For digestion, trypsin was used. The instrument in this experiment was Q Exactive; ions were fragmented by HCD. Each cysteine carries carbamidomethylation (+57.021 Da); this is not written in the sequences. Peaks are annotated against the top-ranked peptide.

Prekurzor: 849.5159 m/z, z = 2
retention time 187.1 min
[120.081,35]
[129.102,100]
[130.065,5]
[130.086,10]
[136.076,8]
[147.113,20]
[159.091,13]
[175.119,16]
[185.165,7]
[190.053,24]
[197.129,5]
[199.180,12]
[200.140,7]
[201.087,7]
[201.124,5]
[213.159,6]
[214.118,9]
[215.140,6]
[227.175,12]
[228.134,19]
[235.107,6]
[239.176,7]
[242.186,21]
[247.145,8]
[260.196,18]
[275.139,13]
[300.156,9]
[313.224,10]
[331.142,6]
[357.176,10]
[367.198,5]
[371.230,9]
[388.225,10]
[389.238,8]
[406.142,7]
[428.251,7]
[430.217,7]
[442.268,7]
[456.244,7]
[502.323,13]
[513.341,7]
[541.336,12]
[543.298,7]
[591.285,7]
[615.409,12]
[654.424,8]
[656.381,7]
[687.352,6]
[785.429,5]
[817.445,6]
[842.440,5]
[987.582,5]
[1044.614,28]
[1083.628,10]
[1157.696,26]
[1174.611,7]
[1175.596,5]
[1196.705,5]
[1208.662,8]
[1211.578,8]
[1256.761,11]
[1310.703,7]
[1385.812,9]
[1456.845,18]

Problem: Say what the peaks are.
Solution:
- y1-H2O, 129.102
- y1-NH3, 130.086
- y1, 147.113
- b2, 242.186
- y2, 260.196
- internal-AEV, 300.156
- b3, 313.224
- internal-LGC, 331.142
- y3-H2O, 371.230
- y3, 389.238
- internal-KAEV, 428.251
- b4, 442.268
- y4, 502.323
- a5, 513.341
- b5, 541.336
- y5, 615.409
- b6, 654.424
- y8, 987.582
- y9, 1044.614
- b10, 1083.628
- y10, 1157.696
- b11, 1196.705
- y11, 1256.761
- y12, 1385.812
- y13, 1456.845

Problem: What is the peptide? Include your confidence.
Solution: LKAEVLGCLVIIELK
Est. probability: 99%
Next best: none found